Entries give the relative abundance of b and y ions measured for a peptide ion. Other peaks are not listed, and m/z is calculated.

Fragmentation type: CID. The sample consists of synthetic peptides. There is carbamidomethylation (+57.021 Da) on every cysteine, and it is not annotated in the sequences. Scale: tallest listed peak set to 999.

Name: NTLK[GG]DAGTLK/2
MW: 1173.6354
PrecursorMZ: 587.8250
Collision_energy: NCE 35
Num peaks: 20
216.098 130 b2
260.197 50 y2
329.182 100 b3
361.245 70 y3
418.266 170 y4
423.738 70 y7++
458.230 10 b8++
480.280 839 y8++
489.303 410 y5
514.772 10 b9++
530.803 999 y9++
571.320 160 b4
604.330 569 y6
686.347 190 b5
757.384 60 b6
814.405 30 b7
846.468 689 y7
915.453 50 b8
959.552 330 y8
1028.537 120 b9

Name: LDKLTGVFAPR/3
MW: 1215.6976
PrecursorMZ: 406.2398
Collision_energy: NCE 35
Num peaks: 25
172.108 20 y3++
175.119 10 y1
229.118 40 b2
245.642 779 y4++
272.172 430 y2
286.176 10 b5++
295.176 60 y5++
314.687 10 b6++
323.687 10 y6++
343.209 430 y3
357.213 30 b3
364.221 340 b7++
374.211 20 y7++
437.755 100 b8++
470.297 20 b4
473.274 90 b9++
490.277 999 y4
494.801 130 y9++
552.314 180 y10++
571.345 50 b5
589.346 10 y5
628.366 130 b6
646.367 20 y6
727.435 370 b7
874.503 20 b8

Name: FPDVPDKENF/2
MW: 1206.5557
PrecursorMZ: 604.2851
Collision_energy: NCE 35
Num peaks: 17
245.128 50 b2
280.129 10 y2
360.155 180 b3
375.177 60 y6++
459.224 480 b4
521.746 90 b9++
530.751 430 y9++
537.267 30 y4
652.294 30 y5
671.304 40 b6
749.346 999 y6
799.398 20 b7
848.415 100 y7
928.441 40 b8
963.442 150 y8
1042.484 40 b9
1060.495 20 y9

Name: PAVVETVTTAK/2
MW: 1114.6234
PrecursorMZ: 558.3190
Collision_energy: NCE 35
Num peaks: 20
169.097 300 b2
218.150 20 y2
268.166 539 b3
319.198 70 y3
367.234 220 b4
375.206 10 y7++
420.245 180 y4
424.740 10 y8++
474.274 30 y9++
496.277 210 b5
509.793 80 y10++
519.314 140 y5
597.324 50 b6
620.361 410 y6
696.393 50 b7
749.404 899 y7
797.440 40 b8
848.472 999 y8
947.541 809 y9
1018.578 160 y10

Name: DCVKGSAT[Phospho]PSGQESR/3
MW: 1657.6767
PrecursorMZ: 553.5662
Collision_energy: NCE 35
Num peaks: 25
262.151 98 y2
276.065 137 b2
359.663 20 b7++
375.133 78 b3
380.683 999 y7++
391.194 78 y3
450.170 78 b8++
471.190 98 y8++
503.228 78 b4
506.708 59 y9++
519.252 157 y4
542.212 333 b10++
570.723 39 b11++
576.274 372 y5
578.735 137 y11++
634.753 59 b12++
642.783 294 y12++
647.282 78 b6
663.306 157 y6
692.317 451 y13++
699.274 59 b13++
718.319 137 b7
742.790 59 b14++
760.358 216 y7
899.333 59 b8

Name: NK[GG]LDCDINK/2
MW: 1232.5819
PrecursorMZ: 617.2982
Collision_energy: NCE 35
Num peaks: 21
245.137 10 y4++
261.156 160 y2
325.152 10 y5++
357.188 539 b2
373.169 20 b5++
374.240 140 y3
430.682 20 b6++
439.208 10 y7++
470.272 290 b3
487.224 30 b7++
489.267 80 y4
544.245 50 b8++
560.277 839 y8++
585.299 340 b4
649.297 280 y5
745.330 50 b5
764.324 529 y6
860.357 140 b6
877.408 999 y7
973.441 140 b7
1087.484 100 b8

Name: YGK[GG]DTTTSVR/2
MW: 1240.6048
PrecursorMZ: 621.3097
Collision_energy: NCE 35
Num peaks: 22
175.119 20 y1
274.187 60 y2
332.685 10 y6++
340.156 20 b5++
361.219 210 y3
441.204 30 b7++
462.267 270 y4
463.230 659 b3
511.267 969 y8++
534.254 70 b9++
539.778 410 y9++
563.315 380 y5
578.257 310 b4
664.362 539 y6
679.305 150 b5
779.389 999 y7
780.352 360 b6
881.400 70 b7
968.432 50 b8
1021.527 40 y8
1067.500 130 b9
1078.549 50 y9

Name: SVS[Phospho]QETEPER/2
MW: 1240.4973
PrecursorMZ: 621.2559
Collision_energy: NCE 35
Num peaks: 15
187.108 30 b2
304.162 10 y2
354.106 30 b3
401.214 999 y3
482.165 20 b4
528.206 90 y8++
530.257 220 y4
611.207 120 b5
631.305 240 y5
712.255 40 b6
760.347 130 y6
841.298 180 b7
888.406 50 y7
1055.404 190 y8
1067.393 20 b9

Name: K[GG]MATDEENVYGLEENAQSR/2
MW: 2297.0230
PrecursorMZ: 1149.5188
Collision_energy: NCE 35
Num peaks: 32
374.186 40 b2
390.210 30 y3
445.223 70 b3
461.247 70 y4
546.270 40 b4
575.290 170 y5
661.297 110 b5
704.332 270 y6
754.852 10 y13++
790.340 70 b6
833.375 539 y7
919.383 130 b7
946.459 160 y8
1003.480 969 y9
1018.947 20 b17++
1033.426 100 b8
1132.494 480 b9
1166.544 999 y10
1265.612 210 y11
1295.557 360 b10
1352.579 70 b11
1379.655 250 y12
1465.663 270 b12
1508.698 140 y13
1594.705 120 b13
1637.740 210 y14
1723.748 60 b14
1752.767 80 y15
1837.791 40 b15
1853.815 130 y16
1908.828 50 b16
1924.852 150 y17